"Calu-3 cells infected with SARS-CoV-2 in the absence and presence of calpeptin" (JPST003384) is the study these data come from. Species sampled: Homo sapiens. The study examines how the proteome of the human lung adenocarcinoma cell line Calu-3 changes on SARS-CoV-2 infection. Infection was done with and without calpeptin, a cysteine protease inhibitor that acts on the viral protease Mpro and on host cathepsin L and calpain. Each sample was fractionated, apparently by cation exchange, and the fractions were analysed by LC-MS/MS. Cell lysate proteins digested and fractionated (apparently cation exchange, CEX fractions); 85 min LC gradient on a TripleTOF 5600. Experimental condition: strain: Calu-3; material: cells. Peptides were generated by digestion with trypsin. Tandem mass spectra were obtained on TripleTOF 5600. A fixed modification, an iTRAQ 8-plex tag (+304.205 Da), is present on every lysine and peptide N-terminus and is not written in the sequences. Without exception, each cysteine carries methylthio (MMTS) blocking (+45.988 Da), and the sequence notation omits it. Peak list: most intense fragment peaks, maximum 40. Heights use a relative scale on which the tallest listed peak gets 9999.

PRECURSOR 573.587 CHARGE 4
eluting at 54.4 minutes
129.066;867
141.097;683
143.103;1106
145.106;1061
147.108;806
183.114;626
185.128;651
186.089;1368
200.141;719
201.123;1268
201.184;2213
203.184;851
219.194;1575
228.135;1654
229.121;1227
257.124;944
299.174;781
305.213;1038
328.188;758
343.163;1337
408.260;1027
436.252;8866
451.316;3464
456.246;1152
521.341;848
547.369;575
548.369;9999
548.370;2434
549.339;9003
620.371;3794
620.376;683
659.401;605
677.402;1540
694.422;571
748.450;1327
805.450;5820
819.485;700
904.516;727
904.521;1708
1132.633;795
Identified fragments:
451.316,y1
548.370,y2
748.450,y4
819.485,y5
436.252,b1
549.339,b2
620.376,b3
677.402,b4
805.450,b5
904.521,b6
1132.633,b8
659.401,y3-H2O
408.260,a1
521.341,a2
129.066,internal-AG
185.128,internal-IA
186.089,internal-GQ
200.141,internal-QV-CO
228.135,internal-QV
257.124,internal-AGQ
299.174,internal-NLA
328.188,internal-VLD
343.163,internal-DIN
456.246,internal-QVLD
305.213,intact tag
Best candidate: MIAGQVLDINLAAEPK
Assignment confidence: 99%
Elemental formula: C88[13C]14H175N25[15N]2O29S
Backbone bonds with an ion: 11 of 15
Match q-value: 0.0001
Measured neutral mass: 2290.319 Da